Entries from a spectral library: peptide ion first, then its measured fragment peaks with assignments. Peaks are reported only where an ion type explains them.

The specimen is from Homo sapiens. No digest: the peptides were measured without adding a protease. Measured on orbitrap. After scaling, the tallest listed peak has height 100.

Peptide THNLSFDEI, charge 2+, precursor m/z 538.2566
84.045[13] [immonium E-H2O],
86.097[100] [immonium L/I],
120.081[68] [immonium F],
132.102[40] [y1],
239.114[20] [b2],
243.134[17] [y2-H2O],
353.156[10] [b3],
466.240[11] [b4],
535.262[7] [b5-H2O],
553.271[9] [b5],
682.329[5] [b6-H2O],
815.366[6] [b7]
Chance of being right: 99%